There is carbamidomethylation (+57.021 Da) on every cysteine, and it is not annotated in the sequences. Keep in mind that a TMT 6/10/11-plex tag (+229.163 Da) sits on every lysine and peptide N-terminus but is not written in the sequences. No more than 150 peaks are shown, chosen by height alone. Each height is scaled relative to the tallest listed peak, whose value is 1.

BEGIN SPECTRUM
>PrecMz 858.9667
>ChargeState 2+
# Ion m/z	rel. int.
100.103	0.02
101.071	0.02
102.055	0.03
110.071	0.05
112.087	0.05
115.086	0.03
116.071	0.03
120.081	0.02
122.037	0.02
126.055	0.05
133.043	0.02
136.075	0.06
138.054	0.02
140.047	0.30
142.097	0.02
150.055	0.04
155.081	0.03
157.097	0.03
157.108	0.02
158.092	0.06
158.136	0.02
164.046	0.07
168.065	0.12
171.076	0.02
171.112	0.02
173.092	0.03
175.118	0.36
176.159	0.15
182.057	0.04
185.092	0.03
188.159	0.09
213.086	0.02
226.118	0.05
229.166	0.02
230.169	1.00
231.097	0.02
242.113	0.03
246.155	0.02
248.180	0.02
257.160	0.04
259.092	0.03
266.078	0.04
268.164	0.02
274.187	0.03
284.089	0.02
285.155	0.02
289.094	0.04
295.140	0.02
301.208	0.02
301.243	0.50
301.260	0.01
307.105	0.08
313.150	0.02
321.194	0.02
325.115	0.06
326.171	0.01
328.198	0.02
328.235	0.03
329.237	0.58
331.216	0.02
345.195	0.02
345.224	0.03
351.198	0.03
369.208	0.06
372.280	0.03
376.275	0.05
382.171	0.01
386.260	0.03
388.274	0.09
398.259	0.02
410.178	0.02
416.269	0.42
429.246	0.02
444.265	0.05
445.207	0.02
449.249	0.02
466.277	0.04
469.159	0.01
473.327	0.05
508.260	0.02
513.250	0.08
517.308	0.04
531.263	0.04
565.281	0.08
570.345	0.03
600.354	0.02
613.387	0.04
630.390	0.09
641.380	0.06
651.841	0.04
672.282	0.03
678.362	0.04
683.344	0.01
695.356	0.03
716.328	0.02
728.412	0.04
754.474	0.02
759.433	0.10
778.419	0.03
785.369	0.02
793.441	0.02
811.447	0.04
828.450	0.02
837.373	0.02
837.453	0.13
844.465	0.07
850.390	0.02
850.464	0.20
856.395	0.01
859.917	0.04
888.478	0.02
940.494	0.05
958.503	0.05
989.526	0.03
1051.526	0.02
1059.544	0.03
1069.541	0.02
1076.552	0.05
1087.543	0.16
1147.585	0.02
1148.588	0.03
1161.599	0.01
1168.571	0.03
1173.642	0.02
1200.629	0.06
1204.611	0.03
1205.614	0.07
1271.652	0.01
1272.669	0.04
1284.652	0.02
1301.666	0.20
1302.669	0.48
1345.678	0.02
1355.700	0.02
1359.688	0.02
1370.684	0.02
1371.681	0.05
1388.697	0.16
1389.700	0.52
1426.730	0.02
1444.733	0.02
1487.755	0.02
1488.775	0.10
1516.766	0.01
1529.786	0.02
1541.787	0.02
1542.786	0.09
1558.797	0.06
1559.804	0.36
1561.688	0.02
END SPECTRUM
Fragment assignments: 175.118 y1 +R, 274.187 y2 +V, 345.224 y3 +A, 517.308 y5 +AT, 630.390 y6 +I, 759.433 y7 +Q(+0.98), 888.478 y8 +E, 989.526 y9 +T, 1076.552 y10 +S, 1147.585 y11 +A, 1204.611 y12 +G, 1301.666 y13 +P, 1388.697 y14 +S, 329.237 b1 +V, 416.269 b2 +S, 570.345 b4 +PG, 641.380 b5 +A, 728.412 b6 +S, 958.503 b8 +TE, 1087.543 b9 +Q(+0.98), 1200.629 b10 +I, 157.108 y1-H2O, 158.092 y1-NH3, 257.160 y2-NH3, 328.198 y3-NH3, 429.246 y4-NH3, 1370.684 y14-H2O, 1371.681 y14-NH3, 398.259 b2-H2O, 811.447 b7-H2O, 940.494 b8-H2O, 1069.541 b9-H2O, 1426.730 b13-NH3, 301.243 a1, 388.274 a2, 613.387 a5, 1059.544 a9, 226.118 internal PGA, 242.113 internal SPG, 313.150 internal SPGA, 102.055 imm(E), 112.087 imm(R-NH3), 230.169 intact tag
Call: VSPGASTEQ(+0.98)IATAVR [secure]
Modifications: deamidation on Q9
Elemental formula: C70[13C]4H126N19[15N]O26
Monoisotopic mass: 1715.9257 Da
Cleavages seen: 13 of 14
Measured neutral mass: 1715.919 Da

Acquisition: Sampled organism(s): Nematostella vectensis. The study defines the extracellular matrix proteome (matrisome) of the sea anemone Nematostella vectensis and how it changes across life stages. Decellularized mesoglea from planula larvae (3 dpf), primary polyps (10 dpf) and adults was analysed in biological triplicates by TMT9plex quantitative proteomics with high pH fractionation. Digested with trypsin. Data were collected on Q Exactive.